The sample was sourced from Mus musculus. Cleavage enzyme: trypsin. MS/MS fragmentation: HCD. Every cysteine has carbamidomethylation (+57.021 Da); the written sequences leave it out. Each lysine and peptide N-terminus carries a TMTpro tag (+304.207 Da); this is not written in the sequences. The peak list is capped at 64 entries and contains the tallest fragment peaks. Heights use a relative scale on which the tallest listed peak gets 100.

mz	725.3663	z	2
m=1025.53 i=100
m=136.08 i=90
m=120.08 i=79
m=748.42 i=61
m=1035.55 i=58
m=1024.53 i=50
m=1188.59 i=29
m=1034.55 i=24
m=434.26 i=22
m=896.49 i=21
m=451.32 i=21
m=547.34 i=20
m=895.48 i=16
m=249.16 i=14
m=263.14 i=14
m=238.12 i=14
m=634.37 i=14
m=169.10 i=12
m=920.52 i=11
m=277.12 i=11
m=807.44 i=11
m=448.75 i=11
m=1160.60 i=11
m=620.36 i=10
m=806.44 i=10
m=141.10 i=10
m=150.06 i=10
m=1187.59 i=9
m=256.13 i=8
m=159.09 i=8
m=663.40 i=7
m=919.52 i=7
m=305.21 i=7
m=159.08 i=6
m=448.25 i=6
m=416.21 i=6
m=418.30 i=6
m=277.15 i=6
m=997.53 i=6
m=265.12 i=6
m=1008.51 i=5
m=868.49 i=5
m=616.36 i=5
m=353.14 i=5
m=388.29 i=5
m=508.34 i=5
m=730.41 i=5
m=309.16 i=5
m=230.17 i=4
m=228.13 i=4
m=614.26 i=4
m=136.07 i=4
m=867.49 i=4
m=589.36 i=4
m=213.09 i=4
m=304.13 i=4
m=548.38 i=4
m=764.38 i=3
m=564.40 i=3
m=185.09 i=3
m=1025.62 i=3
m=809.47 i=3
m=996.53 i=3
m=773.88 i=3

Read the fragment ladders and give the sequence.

A neutral mass of 1448.718 Da follows from the precursor at m/z 725.3663 with charge 2+.

b ions, from the N-terminus, starting at a proton (1.007):
b1 434.26: +433.25 = E with the terminal +304.21
b2 547.34: +113.08 = L/I
b3 634.37: +87.03 = S
b4 748.42: +114.05 = N
b5 895.48: +147.06 = F
b6 1024.53: +129.05 = E
b7 1187.59: +163.06 = Y
What is left from the last b ion to MH+ less water: 244.12 = a gap that may be F + P, or L/I + M (this step gives no order)

What the steps support is ELSNFEY<244.12>; they leave the rest open. Read L as L or I.

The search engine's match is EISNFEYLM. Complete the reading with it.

LM weighs 244.125, for the gap of 244.12.
The whole peptide comes to 1448.718 Da, against 1448.718 measured.

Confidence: firm, 99%
Annotated peaks:
150.06 y1
263.14 y2
434.26 b1
547.34 b2
634.37 b3
748.42 b4
895.48 b5
1024.53 b6
1187.59 b7
616.36 b3-18
730.41 b4-18
867.49 a5
996.53 a6
249.16 YL-28 internal
277.12 FE internal
277.15 YL internal
120.08 imm F
136.08 imm Y
305.21 intact tag